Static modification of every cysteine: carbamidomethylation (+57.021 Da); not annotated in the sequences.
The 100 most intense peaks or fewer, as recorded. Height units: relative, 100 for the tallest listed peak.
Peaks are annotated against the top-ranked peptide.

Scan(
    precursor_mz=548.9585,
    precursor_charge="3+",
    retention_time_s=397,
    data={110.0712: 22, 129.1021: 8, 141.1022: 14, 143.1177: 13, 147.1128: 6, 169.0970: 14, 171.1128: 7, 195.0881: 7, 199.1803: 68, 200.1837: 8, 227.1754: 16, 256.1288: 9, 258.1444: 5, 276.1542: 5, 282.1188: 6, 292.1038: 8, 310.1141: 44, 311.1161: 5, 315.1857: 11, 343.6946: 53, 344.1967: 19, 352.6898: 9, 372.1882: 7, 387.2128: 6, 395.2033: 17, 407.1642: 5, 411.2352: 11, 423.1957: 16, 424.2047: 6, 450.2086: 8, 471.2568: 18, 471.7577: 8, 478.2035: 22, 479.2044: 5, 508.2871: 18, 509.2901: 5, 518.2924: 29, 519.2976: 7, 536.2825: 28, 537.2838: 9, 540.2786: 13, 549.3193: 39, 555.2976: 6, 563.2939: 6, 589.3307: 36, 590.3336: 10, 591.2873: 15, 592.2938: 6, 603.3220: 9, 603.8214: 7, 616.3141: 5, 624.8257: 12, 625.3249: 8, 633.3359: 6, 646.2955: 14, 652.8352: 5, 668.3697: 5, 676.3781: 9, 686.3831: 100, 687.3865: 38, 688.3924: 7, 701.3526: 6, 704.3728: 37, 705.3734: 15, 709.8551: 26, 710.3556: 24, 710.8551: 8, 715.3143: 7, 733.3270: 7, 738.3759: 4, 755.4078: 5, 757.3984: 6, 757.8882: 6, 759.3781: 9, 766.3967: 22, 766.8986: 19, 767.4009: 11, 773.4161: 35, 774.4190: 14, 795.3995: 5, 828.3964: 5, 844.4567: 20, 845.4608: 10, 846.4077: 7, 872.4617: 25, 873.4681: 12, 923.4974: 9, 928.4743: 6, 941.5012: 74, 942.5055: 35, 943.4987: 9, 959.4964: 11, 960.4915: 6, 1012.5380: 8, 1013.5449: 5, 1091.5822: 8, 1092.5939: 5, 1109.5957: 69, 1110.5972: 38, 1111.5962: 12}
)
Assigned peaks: y1 at 147.1128, y2 at 276.1542, y3 at 518.2924, y4 at 589.3307, y5 at 686.3831, y5++ at 343.6946, y6 at 773.4161, y6++ at 387.2128, y7 at 844.4567, y8 at 941.5012, y8++ at 471.2568, y9 at 1012.5380, y10 at 1109.5957, y10++ at 555.2976, y13++ at 709.8551, y14++ at 766.3967, b2 at 227.1754, b5 at 536.2825, b6 at 633.3359, b7 at 704.3728, b7++ at 352.6898, b9 at 872.4617, b10 at 959.4964, y1-H2O at 129.1021, y2-H2O at 258.1444, y5-H2O at 668.3697, y6-H2O at 755.4078, y8-H2O at 923.4974, y10-H2O at 1091.5822, y14-H2O++ at 757.3984, y14-NH3++ at 757.8882, a2 at 199.1803, a5 at 508.2871, a7 at 676.3781, internal-PA-CO at 141.1022, internal-PA at 169.0970, internal-GH at 195.0881, internal-PAS at 256.1288, internal-DGH at 310.1141, internal-K(gg)E at 372.1882, internal-DGHP at 407.1642, internal-PAK(gg) at 411.2352, internal-LDGH at 423.1957, internal-PAK(gg)E at 540.2786, immonium H at 110.0712, a2 M+1 at 200.1837, internal-DGH M+1 at 311.1161, y5++ M+1 at 344.1967, y8++ M+1 at 471.7577, a5 M+1 at 509.2901, y3 M+1 at 519.2976, b5 M+1 at 537.2838, y4 M+1 at 590.3336, y5 M+1 at 687.3865, y5 M+2 at 688.3924, b7 M+1 at 705.3734, y13++ M+1 at 710.3556, y13++ M+2 at 710.8551, y14++ M+1 at 766.8986, y14++ M+2 at 767.4009, y6 M+1 at 774.4190, y7 M+1 at 845.4608, b9 M+1 at 873.4681, y8 M+1 at 942.5055, b10 M+1 at 960.4915, y9 M+1 at 1013.5449, y10-H2O M+1 at 1092.5939, y10 M+1 at 1110.5972, y10 M+2 at 1111.5962
Best candidate: LLDGHPAPASPAK(gg)EK, very likely
Modified residues: a diglycine remnant of ubiquitin on K13; Monoisotopic mass: 1643.8631 Da; Error: -5.7 ppm; Intensity explained: 81%; Cleavages seen: 12 of 14; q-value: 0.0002; Taxon: Mus musculus

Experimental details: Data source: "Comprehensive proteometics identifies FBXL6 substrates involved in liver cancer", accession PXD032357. The sample was sourced from Mus musculus. Recorded for this sample: material: liver tissue; health: hepatocellular carcinoma. Digestion: trypsin. Run on Orbitrap Fusion, fragmented with HCD.